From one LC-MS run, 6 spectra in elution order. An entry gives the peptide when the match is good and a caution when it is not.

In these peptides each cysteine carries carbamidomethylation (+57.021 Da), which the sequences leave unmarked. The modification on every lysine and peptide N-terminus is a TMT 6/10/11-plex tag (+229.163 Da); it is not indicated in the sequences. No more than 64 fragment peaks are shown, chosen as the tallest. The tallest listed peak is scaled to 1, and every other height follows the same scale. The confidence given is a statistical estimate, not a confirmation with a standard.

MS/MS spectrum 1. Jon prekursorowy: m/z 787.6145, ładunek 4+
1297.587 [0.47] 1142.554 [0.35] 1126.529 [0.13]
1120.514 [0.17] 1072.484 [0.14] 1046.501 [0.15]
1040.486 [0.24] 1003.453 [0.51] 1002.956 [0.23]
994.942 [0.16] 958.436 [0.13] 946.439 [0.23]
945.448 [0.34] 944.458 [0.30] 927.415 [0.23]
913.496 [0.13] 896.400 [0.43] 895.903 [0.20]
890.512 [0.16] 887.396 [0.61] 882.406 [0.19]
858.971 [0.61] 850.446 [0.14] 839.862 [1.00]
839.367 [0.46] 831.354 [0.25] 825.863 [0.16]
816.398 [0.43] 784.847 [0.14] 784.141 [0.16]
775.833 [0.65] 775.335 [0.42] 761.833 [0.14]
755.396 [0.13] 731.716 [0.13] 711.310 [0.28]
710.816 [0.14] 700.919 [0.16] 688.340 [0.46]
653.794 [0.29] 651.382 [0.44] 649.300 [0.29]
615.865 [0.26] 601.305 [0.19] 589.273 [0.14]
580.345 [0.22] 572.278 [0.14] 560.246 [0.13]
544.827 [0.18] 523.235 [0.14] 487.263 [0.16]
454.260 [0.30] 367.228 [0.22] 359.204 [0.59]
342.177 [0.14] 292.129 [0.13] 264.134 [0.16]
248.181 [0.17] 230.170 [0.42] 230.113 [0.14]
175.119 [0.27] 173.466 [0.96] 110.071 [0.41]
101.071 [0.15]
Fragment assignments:
mz,ion
175.119,y(1) +R
359.204,y(3) +PS
487.263,y(4) +Q
601.305,y(5) +N
688.340,y(6) +S
816.398,y(7) +Q
944.458,y(8) +Q
1142.554,y(10) +PT
367.228,b(1) +H
454.260,b(2) +S
1040.486,b(7)
589.273,b(8)(2+) +H
653.794,b(9)(2+) +E
711.310,b(10)(2+) +N[+0.9840]
775.833,b(11)(2+) +E
839.862,b(12)(2+) +Q
560.246,b(12)(3+)
896.400,b(13)(2+) +L
1003.453,b(15)(2+) +VD
342.177,y(3)-NH3
927.415,y(8)-NH3
831.354,b(12)-NH3(2+)
887.396,b(13)-H2O(2+)
994.942,b(15)-NH3(2+)
230.113,internal TQ
101.071,imm Q
110.071,imm H
230.170,intact tag
Ranking:
- HSPCSQNHEN[+0.9840]EQLVDPTQQSNQPSR - weak, 40%
- HSPCSQNHENEQLVDPTQQSNQPSR at M+1 - very weak, 30%
- HSPCSQNHENEQ[+0.9840]LVDPTQQSNQPSR - very weak, 20%
Species: Chaetomium thermophilum

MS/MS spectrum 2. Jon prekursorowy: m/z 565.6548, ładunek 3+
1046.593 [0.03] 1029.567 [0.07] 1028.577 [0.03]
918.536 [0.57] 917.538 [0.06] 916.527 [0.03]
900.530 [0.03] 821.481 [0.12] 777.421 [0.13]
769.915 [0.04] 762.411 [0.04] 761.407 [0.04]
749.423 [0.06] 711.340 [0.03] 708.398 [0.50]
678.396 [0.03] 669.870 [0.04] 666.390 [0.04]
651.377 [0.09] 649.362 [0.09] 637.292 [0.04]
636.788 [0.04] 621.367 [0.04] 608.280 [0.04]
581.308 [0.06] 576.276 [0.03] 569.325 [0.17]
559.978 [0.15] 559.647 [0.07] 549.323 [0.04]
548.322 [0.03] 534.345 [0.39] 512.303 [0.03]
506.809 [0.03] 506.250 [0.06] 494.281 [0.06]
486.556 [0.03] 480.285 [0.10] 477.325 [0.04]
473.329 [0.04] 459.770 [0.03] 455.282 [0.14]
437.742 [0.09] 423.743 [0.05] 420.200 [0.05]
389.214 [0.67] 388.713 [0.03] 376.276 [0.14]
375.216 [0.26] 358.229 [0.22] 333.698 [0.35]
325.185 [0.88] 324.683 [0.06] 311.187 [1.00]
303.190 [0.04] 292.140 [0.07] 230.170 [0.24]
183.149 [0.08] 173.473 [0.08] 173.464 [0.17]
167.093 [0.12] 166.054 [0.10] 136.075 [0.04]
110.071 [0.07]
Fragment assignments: -
Ranking: no peptide assigned

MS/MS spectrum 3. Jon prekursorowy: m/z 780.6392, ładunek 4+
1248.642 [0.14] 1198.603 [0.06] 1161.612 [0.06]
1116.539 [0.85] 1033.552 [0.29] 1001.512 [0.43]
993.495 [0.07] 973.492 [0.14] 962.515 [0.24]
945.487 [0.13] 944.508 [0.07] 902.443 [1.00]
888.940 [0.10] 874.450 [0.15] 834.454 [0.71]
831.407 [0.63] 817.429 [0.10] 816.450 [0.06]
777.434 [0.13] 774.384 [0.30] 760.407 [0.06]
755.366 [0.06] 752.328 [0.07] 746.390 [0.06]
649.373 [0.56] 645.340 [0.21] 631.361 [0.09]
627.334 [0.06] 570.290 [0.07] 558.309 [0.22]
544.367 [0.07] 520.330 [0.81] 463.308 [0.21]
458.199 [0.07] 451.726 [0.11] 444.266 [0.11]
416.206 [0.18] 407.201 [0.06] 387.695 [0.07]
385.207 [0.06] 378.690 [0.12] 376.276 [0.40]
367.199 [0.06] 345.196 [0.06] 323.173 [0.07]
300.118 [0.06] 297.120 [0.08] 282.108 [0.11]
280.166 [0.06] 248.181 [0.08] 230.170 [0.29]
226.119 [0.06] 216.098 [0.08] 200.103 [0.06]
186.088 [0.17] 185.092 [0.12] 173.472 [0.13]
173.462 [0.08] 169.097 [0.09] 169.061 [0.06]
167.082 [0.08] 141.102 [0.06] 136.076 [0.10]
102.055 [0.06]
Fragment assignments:
mz,ion
376.276,y(1) +K
463.308,y(2) +S
520.330,y(3) +G
649.373,y(4) +E
777.434,y(5) +Q
834.454,y(6) +G
962.515,y(7) +Q
1033.552,y(8) +A
1161.612,y(9) +Q
1248.642,y(10) +S
345.196,b(1) +D
444.266,b(2) +V
558.309,b(3) +N
645.340,b(4) +S
774.384,b(5) +E
831.407,b(6) +G
902.443,b(7) +A
1001.512,b(8) +V
1116.539,b(9) +D
631.361,y(4)-H2O
760.407,y(5)-NH3
816.450,y(6)-H2O
817.429,y(6)-NH3
944.508,y(7)-H2O
945.487,y(7)-NH3
993.495,y(18)-NH3(2+)
627.334,b(4)-H2O
746.390,a(5)
874.450,a(7)
167.082,internal PS-H2O
185.092,internal PS
186.088,internal GQ
200.103,internal QA
216.098,internal QS
282.108,internal DPS-H2O
300.118,internal DPS
385.207,internal PSLS
570.290,internal PSLSGQ
102.055,imm E
230.170,intact tag
Ranking:
- DVNSEGAVDPSLSGQGQSQAQGQEGSK at M+1 - strong, 95%
Matched intensity: 82%
Bonds covered: 19 of 26
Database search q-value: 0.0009
Species: Chaetomium thermophilum
Order taken from the database: P10-Q17

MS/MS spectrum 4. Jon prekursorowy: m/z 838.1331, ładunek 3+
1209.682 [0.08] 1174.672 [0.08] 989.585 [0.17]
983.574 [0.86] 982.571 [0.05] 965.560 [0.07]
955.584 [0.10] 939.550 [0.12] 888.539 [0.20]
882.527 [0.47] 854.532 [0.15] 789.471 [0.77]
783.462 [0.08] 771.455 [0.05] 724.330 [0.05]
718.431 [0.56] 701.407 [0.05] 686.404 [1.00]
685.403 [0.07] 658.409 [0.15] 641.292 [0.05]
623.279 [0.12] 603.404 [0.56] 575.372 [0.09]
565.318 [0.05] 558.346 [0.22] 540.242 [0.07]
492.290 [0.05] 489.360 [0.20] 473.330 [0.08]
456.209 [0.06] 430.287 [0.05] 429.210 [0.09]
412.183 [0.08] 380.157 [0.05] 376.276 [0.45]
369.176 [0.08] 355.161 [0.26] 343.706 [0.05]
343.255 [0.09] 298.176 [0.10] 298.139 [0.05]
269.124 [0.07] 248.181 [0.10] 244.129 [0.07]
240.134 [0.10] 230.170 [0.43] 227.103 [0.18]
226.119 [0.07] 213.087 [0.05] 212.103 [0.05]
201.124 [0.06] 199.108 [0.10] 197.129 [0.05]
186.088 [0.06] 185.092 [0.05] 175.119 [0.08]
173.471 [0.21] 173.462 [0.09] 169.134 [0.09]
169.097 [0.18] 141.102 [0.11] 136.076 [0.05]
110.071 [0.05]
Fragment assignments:
mz,ion
376.276,y(1) +K
489.360,y(2) +I
603.404,y(3) +N
718.431,y(4) +N[+0.9840]
789.471,y(5) +A
888.539,y(6) +V
989.585,y(7) +T
1174.672,y(9) +GQ
343.255,b(1) +I
430.287,b(2) +S
558.346,b(3) +Q
686.404,b(4) +Q
783.462,b(5) +P
882.527,b(6) +V
983.574,b(7) +T
701.407,y(4)-NH3
965.560,b(7)-H2O
658.409,a(4)
854.532,a(6)
955.584,a(7)
169.134,internal PV-CO
186.088,internal QG
197.129,internal PV
199.108,internal TP
201.124,internal VT
226.119,internal QP
227.103,internal PE
298.176,internal PVT
355.161,internal PEQ
412.183,internal PEQG
456.209,internal TPEQ
540.242,internal PEQGQ
641.292,internal PEQGQT
230.170,intact tag
Ranking:
- ISQQPVTPEQGQTVAN[+0.9840]NIK at M+1 - strong, 90%
Matched intensity: 77%
Bonds covered: 15 of 18
Species: Chaetomium thermophilum
Order taken from the database: P8-Q10, G11-Q12

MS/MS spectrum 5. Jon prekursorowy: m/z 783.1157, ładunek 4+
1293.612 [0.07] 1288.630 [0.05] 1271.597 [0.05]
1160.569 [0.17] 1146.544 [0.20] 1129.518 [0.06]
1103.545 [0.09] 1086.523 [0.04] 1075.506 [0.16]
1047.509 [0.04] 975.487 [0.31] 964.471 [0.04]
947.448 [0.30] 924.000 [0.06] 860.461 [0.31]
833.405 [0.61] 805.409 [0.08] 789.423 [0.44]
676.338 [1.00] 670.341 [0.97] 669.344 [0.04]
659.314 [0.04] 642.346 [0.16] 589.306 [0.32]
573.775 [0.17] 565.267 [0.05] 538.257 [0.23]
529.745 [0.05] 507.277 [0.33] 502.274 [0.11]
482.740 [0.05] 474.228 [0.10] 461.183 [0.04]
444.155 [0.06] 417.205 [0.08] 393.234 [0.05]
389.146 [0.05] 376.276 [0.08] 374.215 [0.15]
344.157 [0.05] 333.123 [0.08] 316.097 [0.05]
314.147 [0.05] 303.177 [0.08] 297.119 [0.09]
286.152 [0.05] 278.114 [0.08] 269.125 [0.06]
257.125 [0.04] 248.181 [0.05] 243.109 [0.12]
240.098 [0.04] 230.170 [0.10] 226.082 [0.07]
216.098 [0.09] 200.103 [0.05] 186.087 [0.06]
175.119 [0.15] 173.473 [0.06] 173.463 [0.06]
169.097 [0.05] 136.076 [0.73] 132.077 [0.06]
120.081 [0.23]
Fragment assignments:
mz,ion
175.119,y(1) +R
303.177,y(2) +Q
374.215,y(3) +A
502.274,y(4) +Q
589.306,y(5) +S
676.338,y(6) +S
789.423,y(7) +L
860.461,y(8) +A
975.487,y(9) +D
1103.545,y(10) +Q
1160.569,y(11) +G
1288.630,y(12) +Q
393.234,b(1) +Y
507.277,b(2) +N
670.341,b(3) +Y
833.405,b(4) +Y
947.448,b(5) +N
1075.506,b(6) +Q
1146.544,b(7) +A
1293.612,b(8) +F
286.152,y(2)-NH3
659.314,y(6)-NH3
1086.523,y(10)-NH3
1271.597,y(12)-NH3
1129.518,b(7)-NH3
642.346,a(3)
805.409,a(4)
1047.509,a(6)
186.087,internal QG
200.103,internal QA
216.098,internal SQ
243.109,internal NQ
257.125,internal QQ
278.114,internal NY
314.147,internal NQA
333.123,internal QGM[+15.9949]
344.157,internal SQQ
461.183,internal QQGM[+15.9949]
120.081,imm F
136.076,imm Y
230.170,intact tag
Ranking:
- YNYYNQAFSQQGM[+15.9949]QGQDALSSQAQR at M+1 - strong, 95%
Matched intensity: 83%
Bonds covered: 20 of 24
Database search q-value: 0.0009
Species: Chaetomium thermophilum
Order taken from the database: S9-M13

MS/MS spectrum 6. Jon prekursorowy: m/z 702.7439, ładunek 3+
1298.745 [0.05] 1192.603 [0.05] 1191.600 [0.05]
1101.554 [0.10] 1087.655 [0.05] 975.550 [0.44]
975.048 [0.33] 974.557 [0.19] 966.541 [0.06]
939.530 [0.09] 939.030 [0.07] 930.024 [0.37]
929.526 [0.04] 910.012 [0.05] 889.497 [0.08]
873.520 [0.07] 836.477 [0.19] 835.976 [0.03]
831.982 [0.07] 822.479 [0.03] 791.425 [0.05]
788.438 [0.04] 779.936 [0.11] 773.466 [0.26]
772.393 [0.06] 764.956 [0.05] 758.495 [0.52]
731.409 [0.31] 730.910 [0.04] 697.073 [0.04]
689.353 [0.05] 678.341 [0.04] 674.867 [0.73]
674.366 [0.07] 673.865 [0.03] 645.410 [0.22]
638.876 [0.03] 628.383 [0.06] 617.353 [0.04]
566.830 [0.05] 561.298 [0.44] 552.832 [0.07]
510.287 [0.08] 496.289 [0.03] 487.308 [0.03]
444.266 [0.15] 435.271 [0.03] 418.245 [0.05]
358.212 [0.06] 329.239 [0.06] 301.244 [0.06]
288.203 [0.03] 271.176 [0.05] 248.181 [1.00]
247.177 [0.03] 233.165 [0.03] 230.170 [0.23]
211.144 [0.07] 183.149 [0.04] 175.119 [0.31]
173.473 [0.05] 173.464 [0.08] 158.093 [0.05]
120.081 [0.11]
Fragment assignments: -
Ranking: unidentified

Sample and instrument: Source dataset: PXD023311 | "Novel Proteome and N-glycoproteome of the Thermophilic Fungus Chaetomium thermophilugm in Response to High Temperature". The sample originates from Thermochaetoides thermophila. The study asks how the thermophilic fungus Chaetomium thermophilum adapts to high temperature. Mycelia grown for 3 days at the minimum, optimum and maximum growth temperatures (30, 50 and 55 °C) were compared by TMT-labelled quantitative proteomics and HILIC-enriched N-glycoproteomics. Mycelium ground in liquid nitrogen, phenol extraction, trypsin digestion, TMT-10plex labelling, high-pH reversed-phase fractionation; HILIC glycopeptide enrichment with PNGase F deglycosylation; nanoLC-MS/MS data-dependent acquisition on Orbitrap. Digestion enzyme: trypsin. The mass spectrometer used was Q Exactive Plus, with HCD as the fragmentation method.